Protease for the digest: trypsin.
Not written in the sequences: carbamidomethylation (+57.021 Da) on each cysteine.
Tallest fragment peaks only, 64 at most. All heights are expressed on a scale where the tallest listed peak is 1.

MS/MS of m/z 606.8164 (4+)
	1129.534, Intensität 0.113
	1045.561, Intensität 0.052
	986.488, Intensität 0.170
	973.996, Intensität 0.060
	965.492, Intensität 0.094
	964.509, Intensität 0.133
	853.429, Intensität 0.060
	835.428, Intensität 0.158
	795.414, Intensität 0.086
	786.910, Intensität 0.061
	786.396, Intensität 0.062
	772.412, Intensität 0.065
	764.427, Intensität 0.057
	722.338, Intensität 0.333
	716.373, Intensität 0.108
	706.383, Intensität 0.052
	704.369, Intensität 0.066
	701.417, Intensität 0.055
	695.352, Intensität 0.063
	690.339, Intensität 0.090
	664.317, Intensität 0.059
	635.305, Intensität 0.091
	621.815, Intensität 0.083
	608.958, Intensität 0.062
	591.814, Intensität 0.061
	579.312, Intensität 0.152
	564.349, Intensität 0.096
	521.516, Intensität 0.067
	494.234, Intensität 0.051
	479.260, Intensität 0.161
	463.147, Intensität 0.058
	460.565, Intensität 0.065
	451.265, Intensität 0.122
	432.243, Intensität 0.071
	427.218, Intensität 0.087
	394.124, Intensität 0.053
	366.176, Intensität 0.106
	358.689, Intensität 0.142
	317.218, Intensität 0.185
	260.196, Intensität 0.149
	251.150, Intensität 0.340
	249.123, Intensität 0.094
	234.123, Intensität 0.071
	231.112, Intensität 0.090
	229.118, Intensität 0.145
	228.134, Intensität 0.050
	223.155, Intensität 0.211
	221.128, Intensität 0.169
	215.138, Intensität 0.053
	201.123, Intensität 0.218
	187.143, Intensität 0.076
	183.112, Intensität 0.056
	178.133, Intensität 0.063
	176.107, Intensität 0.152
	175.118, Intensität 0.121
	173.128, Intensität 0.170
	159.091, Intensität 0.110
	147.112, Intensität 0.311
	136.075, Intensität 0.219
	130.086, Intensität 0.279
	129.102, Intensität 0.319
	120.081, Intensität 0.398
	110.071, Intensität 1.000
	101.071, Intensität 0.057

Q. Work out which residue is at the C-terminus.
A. Lysine [K].

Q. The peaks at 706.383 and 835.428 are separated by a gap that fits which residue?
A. Measured gap 129.045 versus residue mass 129.043: a match to glutamate (E).

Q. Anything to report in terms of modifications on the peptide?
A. No modifications to list.

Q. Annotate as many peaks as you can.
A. 147.11 y1 +K | 260.20 y2 +I | 317.22 y3 +G | 432.24 y4 +D | 579.31 y5 +F | 716.37 y6 +H | 358.69 y6 2+ | 853.43 y7 +H | 427.22 y7 2+ | 1129.53 y9 +FE | 621.82 y10 2+ +L | 690.34 y11 2+ +H | 460.57 y11 3+ | 795.41 y13 2+ +PL | 521.52 y17 4+ | 229.12 b2 +ID | 479.26 b4 +IH | 706.38 b6 +IN | 835.43 b7 +E | 1045.56 b9 +PL | 591.81 b10 2+ +H | 129.10 y1-H2O | 130.09 y1-NH3 | 201.12 a2 | 451.27 a4 | 223.16 IH-CO internal | 228.13 IN internal | 251.15 IH internal | 366.18 DIH internal | 494.23 HINE internal | 110.07 imm H | 120.08 imm F

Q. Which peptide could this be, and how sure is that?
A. IDIHINEPLHLFEHHFDGIK
Assignment confidence: 0.90
Other contenders: IDLHINEPLHLFEHHFDGIK (confidence 0.05)
Leucine and isoleucine cannot be told apart here.